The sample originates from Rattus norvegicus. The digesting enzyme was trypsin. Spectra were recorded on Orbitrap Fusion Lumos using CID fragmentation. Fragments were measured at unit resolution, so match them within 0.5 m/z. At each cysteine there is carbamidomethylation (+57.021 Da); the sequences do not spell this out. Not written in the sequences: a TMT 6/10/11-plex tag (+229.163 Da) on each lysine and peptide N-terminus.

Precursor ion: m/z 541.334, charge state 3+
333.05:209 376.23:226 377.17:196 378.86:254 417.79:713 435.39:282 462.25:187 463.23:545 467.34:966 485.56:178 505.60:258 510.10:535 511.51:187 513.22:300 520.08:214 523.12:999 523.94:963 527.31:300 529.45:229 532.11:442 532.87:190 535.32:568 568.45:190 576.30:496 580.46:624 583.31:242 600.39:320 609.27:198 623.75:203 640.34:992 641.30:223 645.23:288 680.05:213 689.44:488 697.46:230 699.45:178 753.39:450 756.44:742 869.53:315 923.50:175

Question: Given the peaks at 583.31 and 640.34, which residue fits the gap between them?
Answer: Gap of 57.03 observed, consistent with residue mass 57.02 for glycine (G).

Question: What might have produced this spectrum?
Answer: IASVVGILGHLASR
Match probability: 99%
Competing matches: none

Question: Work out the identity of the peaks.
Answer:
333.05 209 y3
376.23 226 unknown
377.17 196 unknown
378.86 254 b6(2+)
417.79 713 unknown
435.39 282 b7(2+)
462.25 187 y9(2+)
463.23 545 unknown
467.34 966 unknown
485.56 178 unknown
505.60 258 unknown
510.10 535 unknown
511.51 187 b9-H2O(2+) or y10(2+)
513.22 300 unknown
520.08 214 unknown
523.12 999 unknown
523.94 963 unknown
527.31 300 unknown
529.45 229 unknown
532.11 442 unknown
532.87 190 unknown
535.32 568 prec-H2O(3+)
568.45 190 unknown
576.30 496 unknown
580.46 624 unknown
583.31 242 y5
600.39 320 b4
609.27 198 unknown
623.75 203 unknown
640.34 992 y6
641.30 223 y6 M+1
645.23 288 unknown
680.05 213 unknown
689.44 488 unknown
697.46 230 unknown
699.45 178 b5
753.39 450 y7
756.44 742 b6
869.53 315 b7
923.50 175 y9